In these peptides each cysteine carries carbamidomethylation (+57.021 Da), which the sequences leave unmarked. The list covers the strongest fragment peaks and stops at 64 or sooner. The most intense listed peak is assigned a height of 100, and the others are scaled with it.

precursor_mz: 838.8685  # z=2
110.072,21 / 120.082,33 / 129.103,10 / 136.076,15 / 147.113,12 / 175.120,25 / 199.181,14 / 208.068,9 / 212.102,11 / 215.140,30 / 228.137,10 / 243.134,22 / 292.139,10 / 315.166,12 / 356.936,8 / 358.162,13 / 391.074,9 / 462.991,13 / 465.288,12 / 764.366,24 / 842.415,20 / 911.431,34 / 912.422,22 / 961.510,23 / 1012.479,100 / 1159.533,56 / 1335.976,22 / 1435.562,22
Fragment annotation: 175.120 y1 +R; 764.366 y6; 911.431 y7 +F; 1012.479 y8 +T; 243.134 b2 +IE; 358.162 b3 +D; 215.140 a2; 120.082 immonium F
Match: IEDCFTFEESLMR (confidence 99%)
Molecular formula: C72H109N17O25S2
Precursor error: +0.2 ppm
Share of listed intensity explained: 46%
Backbone bonds with an ion: 6 of 12
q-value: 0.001
Neutral mass: 1675.722 Da

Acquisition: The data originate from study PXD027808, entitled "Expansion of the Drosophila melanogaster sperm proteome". Species of origin: Drosophila melanogaster. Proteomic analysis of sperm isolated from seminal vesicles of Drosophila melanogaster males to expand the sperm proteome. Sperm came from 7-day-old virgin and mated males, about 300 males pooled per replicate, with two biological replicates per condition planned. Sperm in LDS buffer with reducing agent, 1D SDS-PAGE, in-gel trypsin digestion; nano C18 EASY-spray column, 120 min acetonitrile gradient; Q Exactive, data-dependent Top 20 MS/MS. Sample details: strain: w1118; material: sperm from seminal vesicles; time: 7 days old; medium: cornmeal medium. Protease: trypsin. MS instrument: Q Exactive.